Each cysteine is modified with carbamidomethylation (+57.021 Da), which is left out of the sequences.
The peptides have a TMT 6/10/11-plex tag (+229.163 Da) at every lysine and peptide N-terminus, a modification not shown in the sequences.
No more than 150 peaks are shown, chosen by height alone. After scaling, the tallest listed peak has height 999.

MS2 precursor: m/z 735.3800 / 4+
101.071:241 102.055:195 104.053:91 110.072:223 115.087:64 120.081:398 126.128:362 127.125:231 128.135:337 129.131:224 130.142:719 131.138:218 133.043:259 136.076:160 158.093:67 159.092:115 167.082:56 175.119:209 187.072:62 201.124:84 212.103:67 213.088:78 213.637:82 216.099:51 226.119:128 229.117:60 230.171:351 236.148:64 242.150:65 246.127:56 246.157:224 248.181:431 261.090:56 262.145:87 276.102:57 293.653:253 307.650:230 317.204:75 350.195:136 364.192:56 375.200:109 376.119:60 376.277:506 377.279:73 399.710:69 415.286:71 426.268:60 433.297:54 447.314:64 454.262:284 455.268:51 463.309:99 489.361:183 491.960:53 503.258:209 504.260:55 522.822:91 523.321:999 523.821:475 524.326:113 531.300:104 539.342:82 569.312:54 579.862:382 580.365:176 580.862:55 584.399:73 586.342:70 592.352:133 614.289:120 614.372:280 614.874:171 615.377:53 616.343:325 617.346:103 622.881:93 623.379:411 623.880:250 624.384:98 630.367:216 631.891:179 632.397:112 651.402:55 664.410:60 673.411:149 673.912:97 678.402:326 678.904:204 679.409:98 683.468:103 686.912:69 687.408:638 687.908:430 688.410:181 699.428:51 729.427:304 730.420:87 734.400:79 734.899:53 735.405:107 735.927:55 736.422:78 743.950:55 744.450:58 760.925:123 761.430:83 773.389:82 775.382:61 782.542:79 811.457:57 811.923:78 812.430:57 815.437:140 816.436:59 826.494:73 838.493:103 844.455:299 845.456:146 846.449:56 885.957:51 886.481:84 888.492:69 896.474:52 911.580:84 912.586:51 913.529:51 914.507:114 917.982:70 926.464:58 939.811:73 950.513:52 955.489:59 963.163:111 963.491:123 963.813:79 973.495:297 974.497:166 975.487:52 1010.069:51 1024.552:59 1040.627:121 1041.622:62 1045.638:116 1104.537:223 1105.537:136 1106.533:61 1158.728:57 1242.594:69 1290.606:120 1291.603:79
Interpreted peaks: y1 +R (175.119) | y2 +A (246.157) | y3 +E (375.200) | y4 +Q (503.258) | y5 +L (616.343) | y6 +I (729.427) | y7 +D (844.455) | y8 +E (973.495) | y9 +M (1104.537) | y11 +GE (1290.606) | b3++ +KLE (415.286) | b5 +TD (1045.638) | b5++ (523.321) | b6++ +I (579.862) | b7++ +S (623.379) | b8++ +Q (687.408) | b9++ +M[+15.9949] (760.925) | b12++ +QGE (917.982) | y1-NH3 (158.093) | y8-H2O (955.489) | b7-H2O++ (614.372) | b8-H2O++ (678.402) | internal GE (187.072) | internal IS (201.124) | internal SQ (216.099) | internal DI (229.117) | internal LQ (242.150) | internal EM (261.090) | internal QM[+15.9949] (276.102) | internal MED (376.119) | imm. Q (101.071) | imm. E (102.055) | imm. M (104.053) | cleaved tag (230.171) | reporter ion (126.128) | reporter ion (127.125) | reporter ion (128.135) | reporter ion (129.131) | reporter ion (130.142) | reporter ion (131.138) | y4 13C (504.260) | b5++ 13C (523.821) | b5++ 13C2 (524.326) | b6++ 13C (580.365) | b6++ 13C2 (580.862) | b7-H2O++ 13C (614.874) | b7-H2O++ 13C2 (615.377) | y5 13C (617.346) | b7++ 13C (623.880) | b7++ 13C2 (624.384) | b8-H2O++ 13C (678.904) | b8-H2O++ 13C2 (679.409) | b8++ 13C (687.908) | b8++ 13C2 (688.410) | b9++ 13C (761.430) | y7 13C (845.456) | y8 13C (974.497) | y9 13C (1105.537) | y9 13C2 (1106.533) | y11 13C (1291.603)
Assignment: KLETDISQM[+15.9949]QGEMEDILQEAR
Certainty: confident, 99%
Mods: oxidation on M9
Monoisotopic mass: 2937.4829 Da
Precursor mass error: +2.7 ppm
Intensity explained: 57%
Bonds covered: 16 of 20
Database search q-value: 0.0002
Source protein: Myosin-2 (MYH2, Q9UKX2)
Neutral mass: 2937.491 Da
Residues whose order the peaks leave open: K1-E3, T4-D5, G11-E12

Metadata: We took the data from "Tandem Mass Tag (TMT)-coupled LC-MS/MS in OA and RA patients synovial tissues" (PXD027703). Organism of origin: Homo sapiens. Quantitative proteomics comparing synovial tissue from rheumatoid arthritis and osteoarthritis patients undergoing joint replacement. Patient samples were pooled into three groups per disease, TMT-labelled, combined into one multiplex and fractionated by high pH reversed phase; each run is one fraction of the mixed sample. Sample conditions: run type: fraction series; material: synovial tissue; mixed groups: rheumatoid arthritis pools and osteoarthritis pools; extract: high pH reversed-phase peptide fraction. The digesting enzyme was trypsin. The mass spectrometer used was Q Exactive, with HCD as the fragmentation method.